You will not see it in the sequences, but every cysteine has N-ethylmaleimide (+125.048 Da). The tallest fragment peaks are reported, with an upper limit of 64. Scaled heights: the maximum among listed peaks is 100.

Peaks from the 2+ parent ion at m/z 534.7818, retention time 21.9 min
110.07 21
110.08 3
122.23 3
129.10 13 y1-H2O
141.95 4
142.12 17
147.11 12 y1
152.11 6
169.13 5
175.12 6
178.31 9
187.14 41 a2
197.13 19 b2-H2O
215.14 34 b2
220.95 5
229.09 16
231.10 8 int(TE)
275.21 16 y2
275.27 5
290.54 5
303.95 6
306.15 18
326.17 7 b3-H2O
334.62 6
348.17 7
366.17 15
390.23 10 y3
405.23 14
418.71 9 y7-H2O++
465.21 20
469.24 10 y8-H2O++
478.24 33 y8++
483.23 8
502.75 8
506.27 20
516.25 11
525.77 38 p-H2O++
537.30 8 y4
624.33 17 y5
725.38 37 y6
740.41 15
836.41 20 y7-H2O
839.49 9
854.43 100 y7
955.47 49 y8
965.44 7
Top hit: LTETSFDKK [confident]
Mods: none
Elemental formula: C47H77N11O17
Theoretical neutral mass: 1067.5499 Da
Matched intensity: 64%
Bonds covered: 8 of 8
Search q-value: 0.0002

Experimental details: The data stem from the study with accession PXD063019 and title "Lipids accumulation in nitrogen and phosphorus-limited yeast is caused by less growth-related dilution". Organisms in this study: Yarrowia lipolytica and Rhodotorula toruloides. The sample: strain: IFO0880; material: cells; method: label-free data-dependent acquisition, Orbitrap Fusion Lumos. The sample was digested using trypsin. Fragmentation mode: HCD.